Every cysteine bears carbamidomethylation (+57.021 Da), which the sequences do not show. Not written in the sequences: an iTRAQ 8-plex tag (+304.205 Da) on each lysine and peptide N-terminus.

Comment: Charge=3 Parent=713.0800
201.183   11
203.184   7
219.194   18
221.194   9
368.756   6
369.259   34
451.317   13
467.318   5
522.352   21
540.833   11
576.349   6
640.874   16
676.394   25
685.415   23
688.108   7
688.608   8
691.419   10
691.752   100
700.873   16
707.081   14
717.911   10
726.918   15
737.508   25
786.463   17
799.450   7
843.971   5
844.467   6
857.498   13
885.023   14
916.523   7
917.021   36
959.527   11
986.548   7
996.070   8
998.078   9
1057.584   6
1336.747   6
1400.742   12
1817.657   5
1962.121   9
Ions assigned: y1 +K = 451.317 | y2 +A = 522.352 | y3 +Y = 685.415 | y4 +T = 786.463 | y5 +A = 857.498 | y6 +E = 986.548 | y7 +A = 1057.584 | y10 +PVM(ox) = 1400.742 | y10++ = 700.873 | b1 +K = 737.508 | b1++ = 369.259 | b3++ +PV = 467.318 | b4++ +M(ox) = 540.833 | b5++ +A = 576.349 | b6++ +E = 640.874 | b7++ +A = 676.394 | b8++ +T = 726.918 | b10++ +YA = 843.971 | y10-CH4SO = 1336.747 | b8-H2O++ = 717.911 | b9-H2O++ = 799.450 | precursor-CH4SO+++ = 691.752 | precursor-H2O+++ = 707.081 | b10++ isotope = 844.467
Best candidate: KPVM(ox)AEATYAK (98%)
Chemical formula: C75[13C]21H161N22[15N]3O26S; Precursor error: -9.3 ppm; Matched intensity: 70%; Bond coverage: 9 of 10; Observed mass: 2136.218 Da; Order not shown by the fragments: P2-V3

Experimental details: The origin of the sample is Phaeodactylum tricornutum. MS instrument: LTQ Orbitrap Velos.